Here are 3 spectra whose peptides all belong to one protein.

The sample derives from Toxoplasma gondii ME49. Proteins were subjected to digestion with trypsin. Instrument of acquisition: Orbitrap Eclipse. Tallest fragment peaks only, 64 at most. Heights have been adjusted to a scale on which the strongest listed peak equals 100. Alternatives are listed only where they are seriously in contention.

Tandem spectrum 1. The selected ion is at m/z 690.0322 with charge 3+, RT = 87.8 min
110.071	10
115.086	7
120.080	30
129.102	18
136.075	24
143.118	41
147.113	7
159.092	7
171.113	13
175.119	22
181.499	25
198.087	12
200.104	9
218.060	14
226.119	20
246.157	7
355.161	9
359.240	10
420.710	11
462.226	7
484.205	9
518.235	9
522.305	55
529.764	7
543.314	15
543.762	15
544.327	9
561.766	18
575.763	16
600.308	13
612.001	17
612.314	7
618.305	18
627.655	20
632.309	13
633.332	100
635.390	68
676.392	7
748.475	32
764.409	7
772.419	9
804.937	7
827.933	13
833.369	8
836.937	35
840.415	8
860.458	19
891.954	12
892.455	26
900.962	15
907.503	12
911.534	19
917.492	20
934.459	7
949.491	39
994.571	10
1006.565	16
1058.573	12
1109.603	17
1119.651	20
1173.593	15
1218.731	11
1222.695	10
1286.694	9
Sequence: AVPQEEKLDM(ox)YLIYIAR
Assignment confidence: 0.99
Interpreted peaks: {"633.332": "y(15)^3", "635.390": "y(5)", "522.305": "y(4)", "143.118": "a(2)", "949.491": "y(15)^2", "836.937": "y(13)^2", "748.475": "y(6)", "892.455": "y(14)-NH3^2", "136.075": "imm. Y", "175.119": "y(1)", "226.119": "internal-PQ", "917.492": "y(15)-CH4SO^2", "911.534": "y(7)", "1109.603": "y(9)-CH4SO", "900.962": "y(14)^2", "1173.593": "y(9)", "827.933": "y(13)-H2O^2", "171.113": "b(2)", "1058.573": "y(8)", "891.954": "y(14)-H2O^2", "359.240": "y(3)", "994.571": "y(8)-CH4SO", "1286.694": "y(10)", "772.419": "y(12)^2", "484.205": "internal-PQEE", "355.161": "internal-PQE", "246.157": "y(2)", "804.937": "y(13)-CH4SO^2"}
Probably co-isolated: GC(cam)ATFLAQVIVLNHPGEIK (3+), giving y(1) 147.113, b(2) 218.060, y(5) 543.314, y(8) 907.503, y(9) 1006.565, y(10) 1119.651, y(11) 1218.731

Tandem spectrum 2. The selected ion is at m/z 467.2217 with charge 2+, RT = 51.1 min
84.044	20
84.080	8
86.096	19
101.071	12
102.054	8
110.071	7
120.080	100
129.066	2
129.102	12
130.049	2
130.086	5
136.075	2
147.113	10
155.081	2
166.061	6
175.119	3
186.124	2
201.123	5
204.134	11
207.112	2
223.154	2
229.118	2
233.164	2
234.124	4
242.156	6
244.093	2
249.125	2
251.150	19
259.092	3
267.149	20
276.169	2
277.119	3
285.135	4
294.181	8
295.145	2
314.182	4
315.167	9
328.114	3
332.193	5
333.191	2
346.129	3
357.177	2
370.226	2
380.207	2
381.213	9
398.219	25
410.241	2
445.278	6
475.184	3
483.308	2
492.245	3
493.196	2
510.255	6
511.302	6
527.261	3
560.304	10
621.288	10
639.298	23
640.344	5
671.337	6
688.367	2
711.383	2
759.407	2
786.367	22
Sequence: FFEESFK
Assignment confidence: 0.99
Interpreted peaks: {"120.080": "imm. F", "639.298": "y(5)", "786.367": "y(6)", "84.044": "imm. E-H2O", "267.149": "a(2)", "129.102": "y(1)-H2O", "147.113": "y(1)", "621.288": "y(5)-H2O", "381.213": "y(3)", "102.054": "imm. E", "84.080": "imm. K-NH3", "294.181": "y(2)", "510.255": "y(4)", "130.086": "y(1)-NH3", "277.119": "internal-FE", "492.245": "y(4)-H2O", "259.092": "internal-EE", "249.125": "internal-FE-CO", "295.145": "b(2)", "276.169": "y(2)-H2O", "493.196": "internal-FEES"}

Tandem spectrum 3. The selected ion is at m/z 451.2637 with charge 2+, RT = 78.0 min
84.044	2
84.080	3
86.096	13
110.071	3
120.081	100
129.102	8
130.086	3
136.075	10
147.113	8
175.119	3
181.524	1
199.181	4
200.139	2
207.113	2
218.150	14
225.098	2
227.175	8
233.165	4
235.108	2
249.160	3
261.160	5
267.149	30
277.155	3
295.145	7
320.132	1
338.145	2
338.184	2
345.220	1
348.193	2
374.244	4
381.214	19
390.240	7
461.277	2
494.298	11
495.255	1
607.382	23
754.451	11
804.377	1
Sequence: FFLLYAK
Assignment confidence: 0.99
Interpreted peaks: {"120.081": "imm. F", "267.149": "a(2)", "607.382": "y(5)", "381.214": "y(3)", "218.150": "y(2)", "86.096": "imm. L/I", "754.451": "y(6)", "494.298": "y(4)", "136.075": "imm. Y", "227.175": "internal-LL", "147.113": "y(1)", "129.102": "y(1)-H2O", "390.240": "internal-LLY", "295.145": "b(2)", "261.160": "internal-FL", "233.165": "internal-FL-CO", "199.181": "internal-LL-CO", "374.244": "internal-FLL", "130.086": "y(1)-NH3", "84.080": "imm. K-NH3", "277.155": "internal-LY", "249.160": "internal-LY-CO", "207.113": "internal-YA-CO", "348.193": "internal-LYA", "200.139": "y(2)-H2O", "235.108": "internal-YA", "461.277": "internal-LLYA"}

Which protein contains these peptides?
XPA binding protein 2 family protein (TGME49_305240, A0A125YX83).

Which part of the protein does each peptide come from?
FFEESFK (577-583), FFLLYAK (639-645), AVPQEEKLDMYLIYIAR (666-682).

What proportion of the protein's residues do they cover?
covered=31; length=966 residues; coverage=3%